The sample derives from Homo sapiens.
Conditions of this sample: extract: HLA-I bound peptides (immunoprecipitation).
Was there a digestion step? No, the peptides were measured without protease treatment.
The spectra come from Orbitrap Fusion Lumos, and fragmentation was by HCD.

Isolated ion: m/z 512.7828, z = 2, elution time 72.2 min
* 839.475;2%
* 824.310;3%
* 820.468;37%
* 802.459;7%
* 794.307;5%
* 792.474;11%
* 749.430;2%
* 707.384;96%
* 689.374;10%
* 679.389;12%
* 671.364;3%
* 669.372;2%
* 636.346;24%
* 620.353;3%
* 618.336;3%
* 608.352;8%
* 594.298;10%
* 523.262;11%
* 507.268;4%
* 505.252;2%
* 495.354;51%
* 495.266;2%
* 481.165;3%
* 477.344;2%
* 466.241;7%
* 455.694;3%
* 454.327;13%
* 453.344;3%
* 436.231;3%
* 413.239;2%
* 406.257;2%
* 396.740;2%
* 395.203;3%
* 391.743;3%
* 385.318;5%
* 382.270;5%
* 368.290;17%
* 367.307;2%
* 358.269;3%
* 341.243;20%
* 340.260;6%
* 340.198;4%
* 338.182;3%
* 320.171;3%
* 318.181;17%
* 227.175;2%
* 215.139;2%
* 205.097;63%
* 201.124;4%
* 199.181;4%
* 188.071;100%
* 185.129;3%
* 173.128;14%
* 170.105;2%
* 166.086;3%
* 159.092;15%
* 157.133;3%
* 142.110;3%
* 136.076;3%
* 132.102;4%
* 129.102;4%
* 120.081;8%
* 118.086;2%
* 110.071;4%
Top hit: LSHGAGLALW - 0.99
Chemical formula: C48H73N13O12; Intensity explained: 53%; Bonds covered: 8 of 9; Protein match: Receptor-type tyrosine-protein phosphatase beta (PTPRB, P23467); Position in protein: 2-11; Observed mass: 1023.551 Da
Annotated peaks:
- imm H, 110.071
- internal LA-CO, 157.133
- imm W, 159.092
- a2, 173.128
- internal LA, 185.129
- b2, 201.124
- y1, 205.097
- y2, 318.181
- b3-H2O, 320.171
- b3, 338.182
- b4, 395.203
- b5, 466.241
- a6, 495.266
- b6-H2O, 505.252
- b6, 523.262
- a7, 608.352
- b7-H2O, 618.336
- b7, 636.346
- a8, 679.389
- b8-H2O, 689.374
- b8, 707.384
- a9, 792.474
- b9-H2O, 802.459
- b9, 820.468